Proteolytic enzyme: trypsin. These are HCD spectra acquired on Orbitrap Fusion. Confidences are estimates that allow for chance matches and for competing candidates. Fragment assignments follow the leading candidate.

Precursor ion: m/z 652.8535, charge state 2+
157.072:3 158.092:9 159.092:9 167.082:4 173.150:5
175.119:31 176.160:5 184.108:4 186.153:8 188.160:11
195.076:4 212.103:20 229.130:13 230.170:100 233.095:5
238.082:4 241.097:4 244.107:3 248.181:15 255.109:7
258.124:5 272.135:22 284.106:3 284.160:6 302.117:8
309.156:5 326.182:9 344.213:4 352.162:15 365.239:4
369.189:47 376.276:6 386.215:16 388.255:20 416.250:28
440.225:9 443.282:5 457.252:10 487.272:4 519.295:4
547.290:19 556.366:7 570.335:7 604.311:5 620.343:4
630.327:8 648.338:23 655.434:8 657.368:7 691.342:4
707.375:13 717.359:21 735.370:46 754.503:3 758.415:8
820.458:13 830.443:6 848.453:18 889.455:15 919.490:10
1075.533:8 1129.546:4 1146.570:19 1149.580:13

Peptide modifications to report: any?
Yes, the peptide bears a TMT 6/10/11-plex tag on the N-terminus.

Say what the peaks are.
175.119 = y1+ | 386.215 = y3+ | 457.252 = y4+ | 229.130 = y4++ | 570.335 = y5+ | 657.368 = y6+ | 758.415 = y7+ | 889.455 = y8+ | 416.250 = b1+ | 547.290 = b2+ | 648.338 = b3+ | 735.370 = b4+ | 848.453 = b5+ | 919.490 = b6+ | 158.092 = y1-NH3+ | 272.135 = y2-NH3+ | 369.189 = y3-NH3+ | 440.225 = y4-NH3+ | 630.327 = b3-H2O+ | 717.359 = b4-H2O+ | 830.443 = b5-H2O+ | 388.255 = a1+ | 519.295 = a2+ | 620.343 = a3+ | 707.375 = a4+ | 820.458 = a5+ | 184.108 = internal PN-CO | 212.103 = internal PN | 233.095 = internal MT | 159.092 = W immonium | 230.170 = intact tag

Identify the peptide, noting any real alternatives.
[TMT6plex]-WMTSLAPNR - almost certain

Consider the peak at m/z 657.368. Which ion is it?
Peak m/z 657.368 -> y6+: the last 6 residues (SLAPNR), charge 1+.

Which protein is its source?
Ephexin-1 (Ngef, Q5BKC9), residues 583 to 591; it is shared, with other genes numbering 1.